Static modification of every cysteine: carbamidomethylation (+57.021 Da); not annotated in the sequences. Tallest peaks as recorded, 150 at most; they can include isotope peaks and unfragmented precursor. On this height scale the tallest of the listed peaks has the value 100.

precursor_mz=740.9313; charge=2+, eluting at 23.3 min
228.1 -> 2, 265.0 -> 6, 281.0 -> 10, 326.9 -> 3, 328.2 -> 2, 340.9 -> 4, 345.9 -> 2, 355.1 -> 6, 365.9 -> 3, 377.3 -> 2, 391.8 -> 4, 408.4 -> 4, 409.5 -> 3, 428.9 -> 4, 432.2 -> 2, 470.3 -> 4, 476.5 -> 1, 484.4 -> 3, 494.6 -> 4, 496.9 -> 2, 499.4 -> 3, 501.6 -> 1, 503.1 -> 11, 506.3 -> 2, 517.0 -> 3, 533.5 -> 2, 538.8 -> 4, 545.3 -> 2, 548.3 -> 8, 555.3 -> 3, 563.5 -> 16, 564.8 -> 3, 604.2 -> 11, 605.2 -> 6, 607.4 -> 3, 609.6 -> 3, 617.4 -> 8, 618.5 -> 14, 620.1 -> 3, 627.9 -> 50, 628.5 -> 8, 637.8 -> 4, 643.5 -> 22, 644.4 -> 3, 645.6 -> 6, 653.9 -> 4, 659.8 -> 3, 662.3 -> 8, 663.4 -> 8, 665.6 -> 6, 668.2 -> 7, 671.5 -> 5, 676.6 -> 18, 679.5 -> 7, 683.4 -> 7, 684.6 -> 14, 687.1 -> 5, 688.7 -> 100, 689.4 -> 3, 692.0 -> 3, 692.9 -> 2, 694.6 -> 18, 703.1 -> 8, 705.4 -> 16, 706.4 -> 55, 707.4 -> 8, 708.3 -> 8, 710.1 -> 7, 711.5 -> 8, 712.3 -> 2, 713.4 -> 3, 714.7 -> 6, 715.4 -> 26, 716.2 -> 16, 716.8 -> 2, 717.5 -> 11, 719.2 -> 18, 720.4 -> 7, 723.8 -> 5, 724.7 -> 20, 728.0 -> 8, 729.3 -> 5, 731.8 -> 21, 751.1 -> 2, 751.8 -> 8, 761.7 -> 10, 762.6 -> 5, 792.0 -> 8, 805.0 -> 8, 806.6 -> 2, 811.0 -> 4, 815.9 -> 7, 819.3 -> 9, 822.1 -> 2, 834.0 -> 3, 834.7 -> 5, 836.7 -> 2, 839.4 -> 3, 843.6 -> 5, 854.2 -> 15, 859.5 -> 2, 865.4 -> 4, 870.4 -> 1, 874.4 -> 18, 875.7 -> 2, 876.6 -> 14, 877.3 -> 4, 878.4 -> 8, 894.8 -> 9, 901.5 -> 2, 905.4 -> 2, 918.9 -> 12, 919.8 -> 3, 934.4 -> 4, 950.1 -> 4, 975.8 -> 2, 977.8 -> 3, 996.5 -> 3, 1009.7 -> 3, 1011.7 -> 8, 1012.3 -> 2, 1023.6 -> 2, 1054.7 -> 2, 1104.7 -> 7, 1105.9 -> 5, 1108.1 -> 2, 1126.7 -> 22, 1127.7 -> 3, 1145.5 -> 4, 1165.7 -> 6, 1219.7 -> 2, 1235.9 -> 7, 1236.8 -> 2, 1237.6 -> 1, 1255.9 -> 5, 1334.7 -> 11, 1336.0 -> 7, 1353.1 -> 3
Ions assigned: y5 563.5, y6 +V 662.3, y7 +V 761.7, y9 +HL 1011.7, y10 +D 1126.7, y11(2+) +K 627.9, y12(2+) +I 684.6, b4 470.3, b5 +H 607.4, b8 +LVV 918.9, b9 +G 975.8, b10 +E 1104.7, b11 +M 1235.9, b11(2+) 618.5, b12 +V 1334.7, y7 isotope 762.6, b8 isotope 919.8, b10 isotope 1105.9, y10 isotope 1127.7
Peptide call: IIKDHLVVGEMVK [0.99]
Mods: none
Theoretical neutral mass: 1479.8483 Da
Matched intensity: 19%
Bonds covered: 12 of 12
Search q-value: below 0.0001
Order not shown by the fragments: none

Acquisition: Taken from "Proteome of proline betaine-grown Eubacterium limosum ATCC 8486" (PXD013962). Sample from Eubacterium limosum. Sample conditions: strain: ATCC 8486; material: cells; medium: defined medium with 50 mM proline betaine; treatment: growth substrate proline betaine. Protein digestion was performed with trypsin. The mass spectrometer used for acquisition was Orbitrap Fusion. Fragment m/z values are accurate only to about 0.5.